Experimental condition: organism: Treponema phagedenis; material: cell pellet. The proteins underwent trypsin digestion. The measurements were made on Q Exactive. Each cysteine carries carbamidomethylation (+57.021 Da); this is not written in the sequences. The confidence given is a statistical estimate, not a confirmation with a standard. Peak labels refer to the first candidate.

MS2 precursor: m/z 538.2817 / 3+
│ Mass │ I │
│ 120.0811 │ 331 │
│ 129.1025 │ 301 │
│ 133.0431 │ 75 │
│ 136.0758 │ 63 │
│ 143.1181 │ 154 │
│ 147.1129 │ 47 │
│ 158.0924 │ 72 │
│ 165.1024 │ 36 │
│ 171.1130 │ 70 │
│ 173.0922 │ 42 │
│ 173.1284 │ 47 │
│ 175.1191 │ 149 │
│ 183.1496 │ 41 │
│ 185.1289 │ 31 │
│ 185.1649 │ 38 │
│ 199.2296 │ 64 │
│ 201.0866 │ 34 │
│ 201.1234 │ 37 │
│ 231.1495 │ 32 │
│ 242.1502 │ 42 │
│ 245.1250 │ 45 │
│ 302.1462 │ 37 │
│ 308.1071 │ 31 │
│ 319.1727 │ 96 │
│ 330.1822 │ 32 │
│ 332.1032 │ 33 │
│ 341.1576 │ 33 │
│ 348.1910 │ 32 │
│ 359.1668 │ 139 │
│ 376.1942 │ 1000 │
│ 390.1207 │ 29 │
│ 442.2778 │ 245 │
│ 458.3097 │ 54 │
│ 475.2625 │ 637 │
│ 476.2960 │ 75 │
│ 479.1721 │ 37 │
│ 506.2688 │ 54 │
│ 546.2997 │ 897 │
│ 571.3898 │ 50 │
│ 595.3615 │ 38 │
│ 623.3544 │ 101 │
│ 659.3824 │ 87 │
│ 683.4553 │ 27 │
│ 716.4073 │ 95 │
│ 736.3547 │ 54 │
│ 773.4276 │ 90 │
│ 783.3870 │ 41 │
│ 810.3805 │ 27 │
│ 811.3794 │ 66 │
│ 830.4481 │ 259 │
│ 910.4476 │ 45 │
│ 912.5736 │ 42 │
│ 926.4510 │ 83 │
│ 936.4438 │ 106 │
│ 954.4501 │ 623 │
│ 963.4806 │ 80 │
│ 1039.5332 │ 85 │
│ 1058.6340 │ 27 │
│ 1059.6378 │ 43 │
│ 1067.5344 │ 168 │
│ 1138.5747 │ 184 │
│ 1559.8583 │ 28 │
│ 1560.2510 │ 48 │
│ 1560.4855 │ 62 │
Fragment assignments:
175.1191 y1 +R
319.1727 y3 +GS
376.1942 y4 +G
475.2625 y5 +V
546.2997 y6 +A
659.3824 y7 +L
716.4073 y8 +G
773.4276 y9 +G
830.4481 y10 +G
623.3544 b5
783.3870 b6 +C
954.4501 b9 +GGG
1067.5344 b10 +L
1138.5747 b11 +A
158.0924 y1-NH3
245.1250 y2-NH3
302.1462 y3-NH3
359.1668 y4-NH3
936.4438 b9-H2O
595.3615 a5
926.4510 a9
1039.5332 a10
143.1181 internal-GL-CO
171.1130 internal-GL
173.1284 internal-TV-CO
185.1289 internal-LA
201.1234 internal-TV
242.1502 internal-GLA
308.1071 internal-FC
330.1822 internal-FTV-H2O
332.1032 internal-CGGG
348.1910 internal-FTV
120.0811 immonium F
133.0431 immonium C(cam)
Candidate sequences:
#1 KFTVFCGGGLAVGGSR - 99%
Mods: only the fixed ones
Calculated mass: 1611.8191 Da
Error: +2.6 ppm
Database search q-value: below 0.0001